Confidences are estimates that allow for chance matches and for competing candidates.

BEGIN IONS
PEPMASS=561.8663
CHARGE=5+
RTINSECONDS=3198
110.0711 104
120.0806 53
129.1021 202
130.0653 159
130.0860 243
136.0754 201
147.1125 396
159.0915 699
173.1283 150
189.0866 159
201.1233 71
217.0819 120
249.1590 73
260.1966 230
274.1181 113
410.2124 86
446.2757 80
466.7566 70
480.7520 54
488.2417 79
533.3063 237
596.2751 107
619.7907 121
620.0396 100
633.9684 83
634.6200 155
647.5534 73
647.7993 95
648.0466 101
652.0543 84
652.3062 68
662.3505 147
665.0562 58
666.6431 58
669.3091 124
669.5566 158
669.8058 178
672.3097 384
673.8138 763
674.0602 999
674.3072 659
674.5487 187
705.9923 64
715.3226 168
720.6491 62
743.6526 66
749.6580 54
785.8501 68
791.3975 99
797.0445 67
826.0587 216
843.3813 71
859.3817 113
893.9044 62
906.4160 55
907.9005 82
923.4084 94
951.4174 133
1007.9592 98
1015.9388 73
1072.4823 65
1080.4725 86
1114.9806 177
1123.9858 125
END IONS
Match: LSESHRLHQFFRDMDDEESWIK
Probability correct: 99%
Modifications: none | Elemental formula: C123H181N35O39S | Mass error: -0.9 ppm | Matched intensity: 40% | Cleavages seen: 13 of 21 | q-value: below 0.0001 | From protein: Spectrin alpha chain, non-erythrocytic 1 (Sptan1, P16546) | Protein positions: 1760-1781 | Protein's organism: Mus musculus | Neutral mass: 2804.295 Da
Matched peaks:
110.0711 imm(H)
120.0806 imm(F)
129.1021 y1-18
130.0860 y1-17
147.1125 y1
159.0915 imm(W)
173.1283 a2
201.1233 b2
260.1966 y2
446.2757 y3
480.7520 b8^2
533.3063 y4
633.9684 b15^3
662.3505 y5
672.3097 b16^3
715.3226 b17^3
785.8501 y12^2
791.3975 y6
797.0445 y18^3
826.0587 y19^3
859.3817 y13^2
906.4160 y7
923.4084 y14^2
1007.9592 b16^2
1072.4823 b17^2

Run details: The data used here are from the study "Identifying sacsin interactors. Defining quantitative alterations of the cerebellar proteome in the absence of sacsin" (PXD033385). The study's record names Homo sapiens and Mus musculus. Digestion of the proteins employed trypsin. Fragmentation technique: HCD.